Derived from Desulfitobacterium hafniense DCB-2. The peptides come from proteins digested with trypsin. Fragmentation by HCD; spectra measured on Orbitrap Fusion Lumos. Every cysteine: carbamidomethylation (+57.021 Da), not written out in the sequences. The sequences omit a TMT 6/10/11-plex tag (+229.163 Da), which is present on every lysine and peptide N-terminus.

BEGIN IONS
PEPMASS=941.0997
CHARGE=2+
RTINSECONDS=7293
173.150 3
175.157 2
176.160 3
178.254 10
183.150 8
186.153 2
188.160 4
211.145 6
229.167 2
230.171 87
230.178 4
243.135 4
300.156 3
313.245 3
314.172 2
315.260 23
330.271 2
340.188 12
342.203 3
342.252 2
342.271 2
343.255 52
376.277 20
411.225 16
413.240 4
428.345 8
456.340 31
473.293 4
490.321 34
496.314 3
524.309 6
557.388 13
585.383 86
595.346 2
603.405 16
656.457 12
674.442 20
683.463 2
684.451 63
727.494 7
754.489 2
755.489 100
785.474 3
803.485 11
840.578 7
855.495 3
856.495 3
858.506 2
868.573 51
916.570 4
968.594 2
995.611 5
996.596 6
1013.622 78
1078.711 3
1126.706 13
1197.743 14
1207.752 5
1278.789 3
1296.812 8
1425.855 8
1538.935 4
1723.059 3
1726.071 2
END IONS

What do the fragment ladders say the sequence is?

The precursor sits at m/z 941.0997 with charge 2+, so the neutral mass is 1880.185 Da.

y ladder, starting at 19.018 for water plus a proton, read from the C-terminus:
y1 376.277: +357.259 = K(+229.16)
y2 490.321: +114.044 = N
y3 603.405: +113.084 = L/I
y4 674.442: +71.037 = A
y5 803.485: +129.043 = E
y6 916.570: +113.085 = L/I
y7 1013.622: +97.052 = P
y8 1126.706: +113.084 = L/I
y9 1197.743: +71.037 = A
y10 1296.812: +99.069 = V
y11 1425.855: +129.043 = E
y12 1538.935: +113.080 = L/I
From the last y ion to the whole peptide (MH+): 342.26 = L/I with the terminal +229.16

Take a proton (1.007) as the start and read the b series from the N-terminus:
b1 343.255: +342.248 = L/I with the terminal +229.16
b2 456.340: +113.085 = L/I
b3 585.383: +129.043 = E
b4 684.451: +99.068 = V
b5 755.489: +71.038 = A
b6 868.573: +113.084 = L/I
b8 1078.711: +210.138 = a gap that fits L/I + P (order open)
b9 1207.752: +129.041 = E
b10 1278.789: +71.037 = A
From: last b ion; to: whole peptide (MH+ - H2O); difference: 584.39 = an unassigned stretch

The spectrum is assigned to LIEVALPLEAINK, calculated mass 1880.175 Da. The masses do not tell L from I, so that choice is not read from the ladders.

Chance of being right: 99%
Marked peaks: LP-CO internal = 183.150, LP internal = 211.145, cleaved tag = 230.171, IE internal = 243.135, EVA internal = 300.156, LEA internal = 314.172, a1 = 315.260, PLE internal = 340.188, IEV internal = 342.203, b1 = 343.255, y1 = 376.277, PLEA internal = 411.225, IEVA internal = 413.240, a2 = 428.345, b2 = 456.340, y2-NH3 = 473.293, y2 = 490.321, PLEAI internal = 524.309, a3 = 557.388, b3 = 585.383, y3 = 603.405, a4 = 656.457, y4 = 674.442, b4 = 684.451, a5 = 727.494, b5 = 755.489, y5-H2O = 785.474, y5 = 803.485, a6 = 840.578, b6 = 868.573, y6 = 916.570, y7-H2O = 995.611, y7-NH3 = 996.596, y7 = 1013.622, b8 = 1078.711, y8 = 1126.706, y9 = 1197.743, b9 = 1207.752, b10 = 1278.789, y10 = 1296.812, y11 = 1425.855, y12 = 1538.935